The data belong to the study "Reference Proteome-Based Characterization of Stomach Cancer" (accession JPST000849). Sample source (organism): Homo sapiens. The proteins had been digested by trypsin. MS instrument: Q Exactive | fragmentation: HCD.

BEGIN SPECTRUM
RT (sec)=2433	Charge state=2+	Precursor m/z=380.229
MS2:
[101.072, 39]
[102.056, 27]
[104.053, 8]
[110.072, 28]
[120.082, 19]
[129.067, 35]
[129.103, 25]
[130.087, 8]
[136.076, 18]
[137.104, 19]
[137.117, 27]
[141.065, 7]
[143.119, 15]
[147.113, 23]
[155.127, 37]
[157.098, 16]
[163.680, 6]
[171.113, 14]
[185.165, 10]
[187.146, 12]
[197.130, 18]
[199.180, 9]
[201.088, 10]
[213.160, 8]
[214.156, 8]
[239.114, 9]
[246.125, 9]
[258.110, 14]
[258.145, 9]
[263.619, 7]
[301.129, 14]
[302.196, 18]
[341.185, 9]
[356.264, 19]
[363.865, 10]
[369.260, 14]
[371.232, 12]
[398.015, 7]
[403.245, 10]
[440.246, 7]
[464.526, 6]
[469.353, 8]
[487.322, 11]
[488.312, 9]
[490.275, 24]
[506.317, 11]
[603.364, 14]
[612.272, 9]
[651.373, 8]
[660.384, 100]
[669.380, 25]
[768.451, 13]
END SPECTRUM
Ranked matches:
  VGLSTFK(+8) | 0.99
Calculated monoisotopic mass: 758.4418 Da
Explained intensity: 35%
Bond coverage: 6 of 6
Source protein: WD repeat-containing protein 44 (WDR44, Q5JSH3)
Protein positions: 31-37
Ion assignments:
120.082  immonium F
129.103  a2
137.117  y1-H2O
155.127  y1
157.098  b2
258.145  internal-GLS
302.196  y2
403.245  y3
490.275  y4
603.364  y5
660.384  y6